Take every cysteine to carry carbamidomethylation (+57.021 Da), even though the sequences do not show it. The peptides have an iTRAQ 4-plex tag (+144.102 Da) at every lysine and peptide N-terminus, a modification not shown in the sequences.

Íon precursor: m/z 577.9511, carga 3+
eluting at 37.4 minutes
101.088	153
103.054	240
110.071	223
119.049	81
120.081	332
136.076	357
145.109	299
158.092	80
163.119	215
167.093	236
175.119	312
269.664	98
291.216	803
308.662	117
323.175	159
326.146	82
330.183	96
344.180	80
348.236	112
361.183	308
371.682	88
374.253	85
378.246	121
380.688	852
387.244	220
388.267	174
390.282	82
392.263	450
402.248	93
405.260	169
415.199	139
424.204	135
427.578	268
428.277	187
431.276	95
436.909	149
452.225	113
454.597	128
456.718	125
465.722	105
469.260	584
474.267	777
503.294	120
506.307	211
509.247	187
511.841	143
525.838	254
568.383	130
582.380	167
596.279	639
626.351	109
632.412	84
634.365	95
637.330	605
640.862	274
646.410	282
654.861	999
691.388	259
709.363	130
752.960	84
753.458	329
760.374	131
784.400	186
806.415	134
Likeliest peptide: RQSEDSTFYLGER (confident, 99%)
PTMs: only the fixed ones
Elemental formula: C71[13C]3H114N21[15N]O26
Mass error: -1.8 ppm
Bonds covered: 8 of 12
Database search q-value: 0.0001
From protein: Ceruloplasmin (CP, P00450)
Observed mass: 1730.831 Da
Residues whose order the peaks leave open: R1-E4, G11-E12
Interpreted peaks: 380.688 = b5^2; 474.267 = y4; 637.330 = y5; 136.076 = Imm-Y; 120.081 = Imm-F; 175.119 = y1; 361.183 = y3; 145.109 = cleaved tag; 784.400 = y6; 323.175 = b4^2; 415.199 = b6-H2O^2; 424.204 = b6^2; 760.374 = b5; 465.722 = b7-H2O^2; 371.682 = b5-H2O^2; 158.092 = y1-NH3

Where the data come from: The origin of the sample is Homo sapiens. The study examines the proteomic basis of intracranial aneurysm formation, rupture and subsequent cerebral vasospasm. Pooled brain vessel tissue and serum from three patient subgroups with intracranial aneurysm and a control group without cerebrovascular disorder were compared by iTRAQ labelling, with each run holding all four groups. Conditions of this sample: material: brain vessel tissue; groups in itraq mix: control and three intracranial aneurysm subgroups (pooled). Digestion was done with trypsin. These are HCD spectra acquired on LTQ Orbitrap.